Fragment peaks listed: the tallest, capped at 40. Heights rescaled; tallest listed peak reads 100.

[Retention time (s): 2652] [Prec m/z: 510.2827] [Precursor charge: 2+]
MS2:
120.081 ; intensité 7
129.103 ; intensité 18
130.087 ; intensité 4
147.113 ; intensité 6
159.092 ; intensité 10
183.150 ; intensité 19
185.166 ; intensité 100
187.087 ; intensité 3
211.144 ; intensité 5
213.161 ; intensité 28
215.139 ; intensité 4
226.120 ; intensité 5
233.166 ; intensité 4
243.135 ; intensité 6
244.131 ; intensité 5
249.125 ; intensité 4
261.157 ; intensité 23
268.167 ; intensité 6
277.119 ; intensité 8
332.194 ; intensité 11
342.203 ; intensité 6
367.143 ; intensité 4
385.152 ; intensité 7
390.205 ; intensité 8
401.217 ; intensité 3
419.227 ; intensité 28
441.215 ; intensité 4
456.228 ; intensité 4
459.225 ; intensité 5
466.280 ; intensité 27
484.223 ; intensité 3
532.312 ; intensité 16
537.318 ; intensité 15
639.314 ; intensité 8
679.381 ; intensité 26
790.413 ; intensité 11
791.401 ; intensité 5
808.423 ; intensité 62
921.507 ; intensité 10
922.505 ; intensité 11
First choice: PLGISFGSNK
Posterior probability: 99%
Chemical formula: C46H74N12O14
Mass error: +6.0 ppm
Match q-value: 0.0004
Taxon: Saccharomyces cerevisiae
Cleavage: one end was not made by the enzyme
Order not shown by the fragments: S5-S8
Ion assignments: 147.11 = y(1), 261.16 = y(2), 639.31 = y(6), 922.51 = y(9), 211.14 = b(2), 268.17 = b(3), 129.10 = y(1)-H2O, 130.09 = y(1)-NH3, 244.13 = y(2)-NH3, 183.15 = a(2), 120.08 = F immonium

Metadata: Sample: Saccharomyces cerevisiae. The sample: material: mitochondria; genotype: fmp40 deletion; method: Orbitrap Exploris 480, DDA positive mode. Enzyme: trypsin. MS/MS fragmentation: HCD.